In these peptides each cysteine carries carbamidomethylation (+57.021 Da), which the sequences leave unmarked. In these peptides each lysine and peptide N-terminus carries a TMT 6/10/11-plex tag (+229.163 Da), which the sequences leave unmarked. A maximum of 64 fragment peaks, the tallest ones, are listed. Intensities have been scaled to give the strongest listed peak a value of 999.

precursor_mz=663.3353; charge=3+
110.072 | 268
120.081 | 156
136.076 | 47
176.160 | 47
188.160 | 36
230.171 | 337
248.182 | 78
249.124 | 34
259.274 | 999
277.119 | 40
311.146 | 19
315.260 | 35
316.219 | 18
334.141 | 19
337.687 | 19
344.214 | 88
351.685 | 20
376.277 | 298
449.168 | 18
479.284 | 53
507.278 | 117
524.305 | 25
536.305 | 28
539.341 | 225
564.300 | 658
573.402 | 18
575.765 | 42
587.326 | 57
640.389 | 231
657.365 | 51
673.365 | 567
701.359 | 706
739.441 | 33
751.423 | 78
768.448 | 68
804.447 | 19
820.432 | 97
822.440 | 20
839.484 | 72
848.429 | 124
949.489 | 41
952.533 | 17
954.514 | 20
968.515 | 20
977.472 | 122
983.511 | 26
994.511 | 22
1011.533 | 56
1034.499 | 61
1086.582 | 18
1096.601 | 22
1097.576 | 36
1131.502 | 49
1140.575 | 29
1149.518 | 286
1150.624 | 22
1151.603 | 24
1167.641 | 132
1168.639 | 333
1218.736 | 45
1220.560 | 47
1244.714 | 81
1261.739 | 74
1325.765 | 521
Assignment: NYGHFEGDAQTYK
Match confidence: 99%
Could also be: none found
Molecular formula: C84[13C]8H132N20[15N]2O27; Precursor error: -0.0 ppm; Bond coverage: 12 of 12; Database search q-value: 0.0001; Protein: Acetoin:2,6-dichlorophenolindophenol oxidoreductase subunit alpha (acoA, O31404)
Ion assignments: immonium H (110.072); immonium F (120.081); immonium Y (136.076); cleaved tag (230.171); int(FE-CO) (249.124); int(FE) (277.119); a1+ (316.219); int(FEG) (334.141); b1+ (344.214); y1+ (376.277); int(FEGD) (449.168); a2+ (479.284); b2+ (507.278); a3+ (536.305); y2+ (539.341); b3+ (564.300); y3+ (640.389); a4+ (673.365); b4+ (701.359); y4-NH3+ (751.423); y4+ (768.448); a5+ (820.432); y5+ (839.484); b5+ (848.429); y6+ (954.514); b6+ (977.472); y7-NH3+ (994.511); y7+ (1011.533); b7+ (1034.499); b8-H2O+ (1131.502); y8+ (1140.575); b8+ (1149.518); b9+ (1220.560)

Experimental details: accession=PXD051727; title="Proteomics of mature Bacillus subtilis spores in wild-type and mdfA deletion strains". Sample: Bacillus subtilis PY79. Digestion: trypsin. The measurements were made on Orbitrap Fusion.